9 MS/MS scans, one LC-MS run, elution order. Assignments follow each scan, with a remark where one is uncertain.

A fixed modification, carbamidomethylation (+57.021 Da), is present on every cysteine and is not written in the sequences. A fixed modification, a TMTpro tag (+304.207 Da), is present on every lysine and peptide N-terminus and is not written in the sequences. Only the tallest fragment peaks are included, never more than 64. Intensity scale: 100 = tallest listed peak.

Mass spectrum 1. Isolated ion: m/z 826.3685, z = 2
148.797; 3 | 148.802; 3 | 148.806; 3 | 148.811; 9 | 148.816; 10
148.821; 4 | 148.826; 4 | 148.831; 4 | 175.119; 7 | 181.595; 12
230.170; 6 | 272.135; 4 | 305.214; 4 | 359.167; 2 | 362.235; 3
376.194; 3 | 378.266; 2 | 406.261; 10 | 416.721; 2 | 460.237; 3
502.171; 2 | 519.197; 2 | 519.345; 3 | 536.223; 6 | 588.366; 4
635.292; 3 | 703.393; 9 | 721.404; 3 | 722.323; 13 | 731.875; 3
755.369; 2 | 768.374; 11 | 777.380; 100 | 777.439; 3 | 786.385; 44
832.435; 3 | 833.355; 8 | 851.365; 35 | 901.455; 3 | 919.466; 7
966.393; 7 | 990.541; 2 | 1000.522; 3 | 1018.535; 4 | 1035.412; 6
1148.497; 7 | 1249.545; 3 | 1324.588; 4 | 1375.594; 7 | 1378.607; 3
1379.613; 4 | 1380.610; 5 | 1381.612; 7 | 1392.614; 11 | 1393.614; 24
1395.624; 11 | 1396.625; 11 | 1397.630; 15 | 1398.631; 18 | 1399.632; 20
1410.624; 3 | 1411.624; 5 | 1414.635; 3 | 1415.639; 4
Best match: TLS[+79.9663]DESVCSNR
Est. probability: 0.99
Protein: Signal-induced proliferation-associated 1-like protein 2 (Sipa1l2, Q80TE4)
Protein positions: 1486-1496
Fragment matches:
m/z 175.119: y1
m/z 272.135: y2-NH3
m/z 305.214: tag ion
m/z 359.167: y3-NH3
m/z 376.194: y3
m/z 378.266: a1
m/z 406.261: b1
m/z 519.197: y4-NH3
m/z 519.345: b2
m/z 536.223: y4
m/z 588.366: b3-H3PO4
m/z 635.292: y5
m/z 703.393: b4-H3PO4
m/z 722.323: y6
m/z 777.380: precursor-H3PO4++
m/z 832.435: b5-H3PO4
m/z 833.355: y7-H2O
m/z 851.365: y7
m/z 919.466: b6-H3PO4
m/z 966.393: y8
m/z 1018.535: b7-H3PO4
m/z 1035.412: y9-H3PO4
m/z 1148.497: y10-H3PO4

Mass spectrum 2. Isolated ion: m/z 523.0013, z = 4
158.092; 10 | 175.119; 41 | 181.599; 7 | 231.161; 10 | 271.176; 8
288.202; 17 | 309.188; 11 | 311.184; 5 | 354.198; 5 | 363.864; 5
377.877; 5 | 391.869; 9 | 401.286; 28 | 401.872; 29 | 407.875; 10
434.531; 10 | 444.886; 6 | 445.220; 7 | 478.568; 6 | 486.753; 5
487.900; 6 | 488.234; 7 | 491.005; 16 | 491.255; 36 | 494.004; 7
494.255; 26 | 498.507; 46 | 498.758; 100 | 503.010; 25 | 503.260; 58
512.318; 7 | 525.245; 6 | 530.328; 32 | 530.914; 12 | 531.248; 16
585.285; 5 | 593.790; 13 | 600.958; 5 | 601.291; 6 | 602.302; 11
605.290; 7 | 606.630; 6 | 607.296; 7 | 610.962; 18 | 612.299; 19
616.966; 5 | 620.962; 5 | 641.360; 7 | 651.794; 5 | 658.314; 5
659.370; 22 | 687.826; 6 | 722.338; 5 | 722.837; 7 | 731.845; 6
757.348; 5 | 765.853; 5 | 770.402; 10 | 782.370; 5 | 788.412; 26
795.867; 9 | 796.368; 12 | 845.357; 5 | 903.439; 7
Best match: RSS[+79.9663]GREEDEEELLR
Est. probability: 0.80
Could also be: RS[+79.9663]SGREEDEEELLR, probability 0.20
Same sequence; the site is what is uncertain.
Protein: Actin-binding LIM protein 1 (Ablim1, Q8K4G5)
Protein positions: 669-682
Fragment matches under the best match:
m/z 158.092: y1-NH3
m/z 175.119: y1
m/z 231.161: b1++
m/z 271.176: y2-NH3
m/z 288.202: y2
m/z 309.188: b3-H3PO4++
m/z 401.286: y3
m/z 434.531: b8+++
m/z 498.507: precursor-H3PO4++++
m/z 498.758: precursor-H3PO4++++ iso1
m/z 512.318: y4-H2O
m/z 530.328: y4
m/z 602.302: b8-H3PO4++
m/z 641.360: y5-H2O
m/z 659.370: y5
m/z 687.826: y11++
m/z 722.338: y12-H3PO4++
m/z 722.837: y12-H3PO4++ iso1
m/z 765.853: y13-H3PO4++
m/z 770.402: y6-H2O
m/z 788.412: y6
m/z 795.867: b11-H3PO4++
m/z 796.368: b11-H3PO4++ iso1
m/z 903.439: y7

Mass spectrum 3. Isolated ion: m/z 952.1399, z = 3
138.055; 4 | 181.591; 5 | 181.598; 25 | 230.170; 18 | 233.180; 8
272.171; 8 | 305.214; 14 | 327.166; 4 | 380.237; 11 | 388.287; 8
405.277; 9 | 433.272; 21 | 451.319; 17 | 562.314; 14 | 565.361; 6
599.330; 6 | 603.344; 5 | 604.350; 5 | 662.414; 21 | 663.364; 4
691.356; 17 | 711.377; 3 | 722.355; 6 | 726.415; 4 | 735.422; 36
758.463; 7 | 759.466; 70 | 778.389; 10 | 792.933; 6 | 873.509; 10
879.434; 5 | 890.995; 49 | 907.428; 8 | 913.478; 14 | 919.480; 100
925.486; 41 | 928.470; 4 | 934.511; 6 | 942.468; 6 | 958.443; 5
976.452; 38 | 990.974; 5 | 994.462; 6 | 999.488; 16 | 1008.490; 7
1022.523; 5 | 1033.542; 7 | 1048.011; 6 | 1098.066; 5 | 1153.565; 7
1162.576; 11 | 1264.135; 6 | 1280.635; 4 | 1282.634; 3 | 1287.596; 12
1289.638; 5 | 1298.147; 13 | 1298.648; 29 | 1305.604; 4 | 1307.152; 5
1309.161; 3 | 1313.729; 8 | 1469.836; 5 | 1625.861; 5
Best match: QEESES[+79.9663]PVDRPLTENPPNK
Est. probability: 0.99
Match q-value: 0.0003
Protein: SRSF protein kinase 1 (Srpk1, O70551)
Protein positions: 306-324
Fragment matches:
m/z 305.214: tag ion
m/z 380.237: y4++
m/z 405.277: a1
m/z 433.272: b1
m/z 451.319: y1
m/z 562.314: b2
m/z 565.361: y2
m/z 662.414: y3
m/z 663.364: a3
m/z 691.356: b3
m/z 722.355: b10-H3PO4++
m/z 726.415: y10-H2O++
m/z 735.422: y10++
m/z 759.466: y4
m/z 778.389: b4
m/z 792.933: y11++
m/z 873.509: y5
m/z 879.434: a5
m/z 890.995: y13++
m/z 907.428: b5
m/z 919.480: precursor-H3PO4+++
m/z 942.468: b14-H3PO4++
m/z 976.452: b6-H3PO4
m/z 999.488: b15-H3PO4++
m/z 1033.542: y16-H3PO4++
m/z 1048.011: b16-H3PO4++
m/z 1098.066: y17-H3PO4++
m/z 1153.565: b18-H3PO4++
m/z 1162.576: y18-H3PO4++
m/z 1287.596: b9-H3PO4
m/z 1313.729: y9
m/z 1469.836: y10

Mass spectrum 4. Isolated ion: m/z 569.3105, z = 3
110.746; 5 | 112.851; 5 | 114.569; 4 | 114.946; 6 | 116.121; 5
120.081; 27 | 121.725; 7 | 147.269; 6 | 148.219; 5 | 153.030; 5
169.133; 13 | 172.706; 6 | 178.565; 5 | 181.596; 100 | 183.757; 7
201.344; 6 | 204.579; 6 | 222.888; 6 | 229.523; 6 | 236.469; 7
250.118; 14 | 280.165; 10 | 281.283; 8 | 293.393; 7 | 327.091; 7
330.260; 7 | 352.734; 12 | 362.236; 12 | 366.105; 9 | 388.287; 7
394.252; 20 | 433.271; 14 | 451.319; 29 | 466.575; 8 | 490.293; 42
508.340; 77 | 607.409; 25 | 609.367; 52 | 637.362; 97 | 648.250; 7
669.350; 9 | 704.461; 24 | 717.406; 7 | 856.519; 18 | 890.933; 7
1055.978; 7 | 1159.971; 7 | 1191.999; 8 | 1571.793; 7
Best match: GAGFPST[+79.9663]PVGK
Est. probability: 0.90
Could also be: GAGFPS[+79.9663]TPVGK, probability 0.05
Same sequence; the site is what is uncertain.
Protein: Protein LSM14 homolog B (Lsm14b, Q8CGC4)
Protein positions: 143-153
Fragment matches under the best match:
m/z 120.081: imm(F)
m/z 352.734: y4++
m/z 362.236: b1
m/z 366.105: internal-PST[+79.9663]
m/z 394.252: y5-H3PO4++
m/z 433.271: b2
m/z 451.319: y1
m/z 490.293: b3
m/z 508.340: y2
m/z 607.409: y3
m/z 609.367: a4
m/z 637.362: b4
m/z 704.461: y4

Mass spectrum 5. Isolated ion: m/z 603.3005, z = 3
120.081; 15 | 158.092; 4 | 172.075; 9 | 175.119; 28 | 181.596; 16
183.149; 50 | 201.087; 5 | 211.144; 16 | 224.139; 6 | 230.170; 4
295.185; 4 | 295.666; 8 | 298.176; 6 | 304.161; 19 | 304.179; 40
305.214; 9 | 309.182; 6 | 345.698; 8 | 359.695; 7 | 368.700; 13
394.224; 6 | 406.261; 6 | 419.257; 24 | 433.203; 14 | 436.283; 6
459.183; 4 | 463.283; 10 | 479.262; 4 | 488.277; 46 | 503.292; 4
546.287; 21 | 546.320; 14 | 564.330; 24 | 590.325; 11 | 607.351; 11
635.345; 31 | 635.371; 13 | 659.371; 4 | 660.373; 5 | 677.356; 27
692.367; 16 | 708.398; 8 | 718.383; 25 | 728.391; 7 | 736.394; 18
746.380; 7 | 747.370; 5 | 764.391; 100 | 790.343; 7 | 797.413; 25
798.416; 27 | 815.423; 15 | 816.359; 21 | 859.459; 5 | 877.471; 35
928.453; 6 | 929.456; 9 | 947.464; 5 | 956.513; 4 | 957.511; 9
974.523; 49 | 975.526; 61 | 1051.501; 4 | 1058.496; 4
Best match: NS[+79.9663]FTPLSSSNTIR
Est. probability: 0.98
Protein: 6-phosphofructo-2-kinase/fructose-2,6-bisphosphatase 2 (Pfkfb2, P70265)
Protein positions: 468-480
Fragment matches:
m/z 120.081: imm(F)
m/z 158.092: y1-NH3
m/z 175.119: y1
m/z 183.149: internal-PL-CO
m/z 211.144: internal-PL
m/z 295.666: y5++
m/z 298.176: internal-PLS
m/z 305.214: tag ion
m/z 419.257: b1
m/z 488.277: b2-H3PO4
m/z 503.292: y4
m/z 590.325: y5
m/z 635.345: b3-H3PO4
m/z 677.356: y6
m/z 736.394: b4-H3PO4
m/z 746.380: y7-H2O
m/z 764.391: y7
m/z 816.359: b4-H2O
m/z 859.459: y8-H2O
m/z 877.471: y8
m/z 956.513: y9-H2O
m/z 974.523: y9

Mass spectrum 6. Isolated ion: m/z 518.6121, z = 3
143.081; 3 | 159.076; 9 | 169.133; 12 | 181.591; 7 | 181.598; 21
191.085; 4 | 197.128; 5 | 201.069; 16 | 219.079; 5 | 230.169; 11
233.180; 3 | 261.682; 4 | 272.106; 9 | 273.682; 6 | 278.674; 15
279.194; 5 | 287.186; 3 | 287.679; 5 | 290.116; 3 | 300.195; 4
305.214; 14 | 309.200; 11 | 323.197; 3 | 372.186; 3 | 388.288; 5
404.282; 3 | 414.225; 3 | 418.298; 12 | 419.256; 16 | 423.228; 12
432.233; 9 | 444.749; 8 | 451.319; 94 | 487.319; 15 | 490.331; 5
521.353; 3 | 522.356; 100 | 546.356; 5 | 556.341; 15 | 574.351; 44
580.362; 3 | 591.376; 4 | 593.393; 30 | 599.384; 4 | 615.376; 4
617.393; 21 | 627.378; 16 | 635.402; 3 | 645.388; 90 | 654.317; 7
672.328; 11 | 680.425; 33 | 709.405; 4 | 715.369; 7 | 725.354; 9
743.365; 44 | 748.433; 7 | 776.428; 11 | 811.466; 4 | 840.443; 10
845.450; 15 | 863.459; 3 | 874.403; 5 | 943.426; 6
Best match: LS[+79.9663]SAMSAAK
Est. probability: 0.98
Protein: Malate dehydrogenase, cytoplasmic (Mdh1, P14152)
Protein positions: 240-248
Fragment matches:
m/z 143.081: internal-AA
m/z 159.076: internal-SA
m/z 191.085: internal-MS-CO
m/z 201.069: internal-MS-H2O
m/z 219.079: internal-MS
m/z 261.682: y2++
m/z 272.106: internal-SAM-H2O
m/z 290.116: internal-SAM
m/z 305.214: tag ion
m/z 418.298: b1
m/z 451.319: y1
m/z 487.319: b2-H3PO4
m/z 522.356: y2
m/z 574.351: b3-H3PO4
m/z 593.393: y3
m/z 645.388: b4-H3PO4
m/z 654.317: b3-H2O
m/z 672.328: b3
m/z 680.425: y4
m/z 715.369: a4
m/z 725.354: b4-H2O
m/z 743.365: b4
m/z 776.428: b5-H3PO4
m/z 811.466: y5
m/z 863.459: b6-H3PO4
m/z 874.403: b5
m/z 943.426: b6-H2O

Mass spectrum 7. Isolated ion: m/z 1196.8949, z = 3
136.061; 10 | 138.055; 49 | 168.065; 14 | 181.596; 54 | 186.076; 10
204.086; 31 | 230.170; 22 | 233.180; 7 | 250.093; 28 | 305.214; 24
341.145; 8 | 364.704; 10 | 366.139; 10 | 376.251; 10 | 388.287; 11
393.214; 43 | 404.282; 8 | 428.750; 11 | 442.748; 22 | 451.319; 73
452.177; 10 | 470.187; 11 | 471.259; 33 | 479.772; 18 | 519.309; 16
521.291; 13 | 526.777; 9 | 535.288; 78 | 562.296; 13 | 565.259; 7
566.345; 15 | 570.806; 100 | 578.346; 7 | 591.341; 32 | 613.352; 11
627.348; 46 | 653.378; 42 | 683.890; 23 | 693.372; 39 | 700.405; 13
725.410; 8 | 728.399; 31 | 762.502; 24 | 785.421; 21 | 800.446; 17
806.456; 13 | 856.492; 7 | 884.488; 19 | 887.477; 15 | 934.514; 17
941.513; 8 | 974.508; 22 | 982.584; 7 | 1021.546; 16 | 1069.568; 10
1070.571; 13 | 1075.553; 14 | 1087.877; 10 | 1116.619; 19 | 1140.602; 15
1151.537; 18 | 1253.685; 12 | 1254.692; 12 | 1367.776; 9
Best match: ATNHGVGQAILT[+79.9663]STESLCCETSSFSDK
Est. probability: 0.70
Could also be: ATNHGVGQAILTSTES[+79.9663]LCCETSSFSDK, probability 0.10; ATNHGVGQAILTS[+79.9663]TESLCCETSSFSDK, probability 0.10
Same sequence; the site is what is uncertain.
Protein: Perilipin-4 (Plin4, O88492)
Protein positions: 1114-1140
Fragment matches under the best match:
m/z 305.214: tag ion
m/z 364.704: b4++
m/z 376.251: b1
m/z 393.214: b5++
m/z 442.748: b6++
m/z 451.319: y1
m/z 471.259: b7++
m/z 526.777: b8-NH3++
m/z 535.288: b8++
m/z 562.296: b9-NH3++
m/z 566.345: y2
m/z 570.806: b9++
m/z 591.341: b3
m/z 627.348: b10++
m/z 653.378: y3
m/z 683.890: b11++
m/z 700.405: a4
m/z 725.410: b12-H3PO4++
m/z 728.399: b4
m/z 785.421: b5
m/z 800.446: y4
m/z 856.492: a6
m/z 884.488: b6
m/z 887.477: y5
m/z 941.513: b7
m/z 974.508: y6
m/z 1069.568: b8
m/z 1075.553: y7
m/z 1140.602: b9
m/z 1253.685: b10
m/z 1254.692: b10 iso1

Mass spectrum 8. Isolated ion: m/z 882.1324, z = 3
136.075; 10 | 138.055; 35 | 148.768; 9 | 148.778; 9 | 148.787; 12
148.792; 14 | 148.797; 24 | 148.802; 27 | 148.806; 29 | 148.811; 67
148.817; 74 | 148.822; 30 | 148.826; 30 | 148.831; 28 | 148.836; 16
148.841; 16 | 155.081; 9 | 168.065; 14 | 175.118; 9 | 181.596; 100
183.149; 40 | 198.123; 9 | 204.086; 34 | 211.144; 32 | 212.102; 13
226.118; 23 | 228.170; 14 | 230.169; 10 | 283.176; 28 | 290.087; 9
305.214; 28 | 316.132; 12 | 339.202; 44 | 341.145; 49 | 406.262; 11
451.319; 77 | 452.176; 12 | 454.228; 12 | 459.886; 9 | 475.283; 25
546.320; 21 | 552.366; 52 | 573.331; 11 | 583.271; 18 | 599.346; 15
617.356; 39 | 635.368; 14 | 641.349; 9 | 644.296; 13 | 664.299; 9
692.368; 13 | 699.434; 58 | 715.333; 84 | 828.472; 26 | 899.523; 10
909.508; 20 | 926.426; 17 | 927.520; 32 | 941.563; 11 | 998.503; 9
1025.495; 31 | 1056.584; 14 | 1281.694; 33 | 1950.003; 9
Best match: TS[+79.9663]AAPGGVPLQPQDLEFTK
Est. probability: 0.98
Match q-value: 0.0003
Protein: Cytochrome b-c1 complex subunit 2, mitochondrial (Uqcrc2, Q9DB77)
Protein positions: 24-42
Fragment matches:
m/z 212.102: internal-PGG
m/z 226.118: internal-APG
m/z 305.214: tag ion
m/z 339.202: internal-PLQ
m/z 341.145: internal-PQD
m/z 406.262: b1
m/z 451.319: y1
m/z 454.228: internal-PQDL
m/z 475.283: b2-H3PO4
m/z 546.320: b3-H3PO4
m/z 552.366: y2
m/z 583.271: internal-PQDLE
m/z 617.356: b4-H3PO4
m/z 641.349: y8++
m/z 644.296: b3
m/z 699.434: y3
m/z 715.333: b4
m/z 828.472: y4
m/z 926.426: b7
m/z 927.520: b8-H3PO4
m/z 941.563: y5
m/z 1025.495: b8
m/z 1056.584: y6
m/z 1281.694: y8

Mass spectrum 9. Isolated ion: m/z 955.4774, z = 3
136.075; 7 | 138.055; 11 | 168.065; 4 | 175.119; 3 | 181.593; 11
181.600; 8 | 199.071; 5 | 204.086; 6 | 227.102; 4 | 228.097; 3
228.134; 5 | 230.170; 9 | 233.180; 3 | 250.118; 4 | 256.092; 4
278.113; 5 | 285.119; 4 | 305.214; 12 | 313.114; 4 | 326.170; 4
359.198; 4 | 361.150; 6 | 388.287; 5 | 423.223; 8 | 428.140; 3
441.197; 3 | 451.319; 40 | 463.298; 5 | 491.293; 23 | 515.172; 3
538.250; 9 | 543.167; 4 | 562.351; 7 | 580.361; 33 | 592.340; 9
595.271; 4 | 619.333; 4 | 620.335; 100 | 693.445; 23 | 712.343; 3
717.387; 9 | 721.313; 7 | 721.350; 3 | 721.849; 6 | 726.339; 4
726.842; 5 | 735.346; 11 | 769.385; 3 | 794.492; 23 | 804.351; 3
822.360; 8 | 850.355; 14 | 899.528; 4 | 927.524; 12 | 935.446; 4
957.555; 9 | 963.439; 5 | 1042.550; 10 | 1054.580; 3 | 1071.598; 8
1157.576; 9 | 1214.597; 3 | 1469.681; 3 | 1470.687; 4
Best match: WEPPLDDGGS[+79.9663]EIINYTLEK
Est. probability: 0.99
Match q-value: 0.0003
Protein: Titin (Ttn, A2ASS6)
Protein positions: 16611-16629
Fragment matches:
m/z 136.075: imm(Y)
m/z 227.102: internal-EP
m/z 228.134: internal-IN
m/z 250.118: internal-NY-CO
m/z 278.113: internal-NY
m/z 305.214: tag ion
m/z 326.170: internal-PLD
m/z 423.223: internal-PPLD
m/z 441.197: internal-PLDD
m/z 451.319: y1
m/z 463.298: a1
m/z 491.293: b1
m/z 538.250: internal-PPLDD
m/z 562.351: y2-H2O
m/z 580.361: y2
m/z 592.340: a2
m/z 595.271: internal-PPLDDG
m/z 620.335: b2
m/z 693.445: y3
m/z 717.387: b3
m/z 794.492: y4
m/z 899.528: a5
m/z 927.524: b5
m/z 957.555: y5
m/z 1042.550: b6
m/z 1054.580: y6-NH3
m/z 1071.598: y6
m/z 1157.576: b7
m/z 1214.597: b8
m/z 1469.681: b11-H3PO4
m/z 1470.687: b11-H3PO4 iso1

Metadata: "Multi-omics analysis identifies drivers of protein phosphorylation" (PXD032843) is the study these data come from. Derived from Mus musculus. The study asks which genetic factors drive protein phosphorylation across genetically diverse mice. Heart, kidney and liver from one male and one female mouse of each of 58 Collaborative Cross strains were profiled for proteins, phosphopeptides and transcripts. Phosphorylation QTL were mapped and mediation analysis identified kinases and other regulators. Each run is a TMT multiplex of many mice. Digestion: trypsin. Peptides were fragmented with HCD.